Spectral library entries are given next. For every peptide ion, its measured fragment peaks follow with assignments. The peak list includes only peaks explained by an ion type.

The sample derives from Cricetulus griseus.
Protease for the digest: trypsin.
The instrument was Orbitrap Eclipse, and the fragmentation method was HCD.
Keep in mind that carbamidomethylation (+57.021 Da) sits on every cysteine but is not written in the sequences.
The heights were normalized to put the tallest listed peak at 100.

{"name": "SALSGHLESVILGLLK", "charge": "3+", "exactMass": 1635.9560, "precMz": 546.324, "MZ": [159.076, 195.088, 244.165, 260.197, 282.119, 284.198, 395.207, 430.303, 543.388, 611.385, 639.894, 656.476, 683.408, 730.946, 739.949, 755.548, 775.474, 842.572, 864.418, 971.610, 1084.696], "relInt": [68, 14, 22, 25, 29, 9, 17, 47, 41, 25, 21, 39, 73, 12, 100, 11, 12, 24, 14, 41, 35], "assignment": ["b2", "int. GH", "a3", "y2", "int. SGH", "int. ILG", "int. LSGH", "y4", "y5", "y11^2", "y12^2", "y6", "y13^2", "y14-18^2", "y14^2", "y7", "y15^2", "y8", "b9-18", "y9", "y10"]}
Match probability: 99%